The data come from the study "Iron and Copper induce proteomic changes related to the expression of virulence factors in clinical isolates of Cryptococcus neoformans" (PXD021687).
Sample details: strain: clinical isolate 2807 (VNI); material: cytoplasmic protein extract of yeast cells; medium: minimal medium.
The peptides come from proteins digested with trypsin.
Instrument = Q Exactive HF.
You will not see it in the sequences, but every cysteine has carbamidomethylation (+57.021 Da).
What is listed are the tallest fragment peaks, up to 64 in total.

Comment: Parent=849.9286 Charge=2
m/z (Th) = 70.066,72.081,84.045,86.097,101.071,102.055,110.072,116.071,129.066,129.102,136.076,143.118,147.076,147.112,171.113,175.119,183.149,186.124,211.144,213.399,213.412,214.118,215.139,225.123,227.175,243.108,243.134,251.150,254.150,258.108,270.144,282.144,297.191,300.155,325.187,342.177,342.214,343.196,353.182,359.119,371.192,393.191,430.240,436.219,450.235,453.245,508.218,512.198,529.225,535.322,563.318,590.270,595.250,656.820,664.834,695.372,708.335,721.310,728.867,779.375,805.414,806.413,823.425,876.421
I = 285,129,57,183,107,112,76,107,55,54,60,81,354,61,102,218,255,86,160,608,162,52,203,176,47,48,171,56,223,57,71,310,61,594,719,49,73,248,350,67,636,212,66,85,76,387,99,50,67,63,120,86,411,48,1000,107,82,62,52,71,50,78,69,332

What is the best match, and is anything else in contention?
ELGAPLNQPALSDSMR (secure)

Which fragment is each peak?
| m/z | ion |
|---|---|
| 664.83 | y12²⁺ |
| 325.19 | int(PLN) |
| 371.19 | b4 |
| 300.16 | b3 |
| 595.25 | y5 |
| 453.25 | int(PLNQ) |
| 353.18 | b4-H2O |
| 876.42 | y8 |
| 282.14 | b3-H2O |
| 70.07 | immonium P |
| 183.15 | int(PL-CO) |
| 343.20 | a4 |
| 175.12 | y1 |
| 393.19 | y3 |
| 215.14 | a2 |
| 86.10 | immonium L/I |
| 225.12 | b2-H2O |
| 243.13 | b2 |
| 211.14 | int(PL) |
| 563.32 | b6-H2O |
| 102.06 | a1 |
| 101.07 | immonium Q |
| 695.37 | b7 |
| 508.22 | y4 |
| 708.34 | y6 |
| 450.24 | b5-H2O |
| 779.38 | y7 |
| 823.43 | b8 |
| 84.05 | immonium E-H2O |
| 129.07 | int(GA) |
| 728.87 | y14²⁺ |
| 805.41 | b8-H2O |
| 243.11 | int(NQ) |
Looks chimeric with: AVDNEIYVAMCSPAR, 2+, precursor 848.39. Ions: b2 171.11, y4 430.24, b5 529.23, y5 590.27, y6 721.31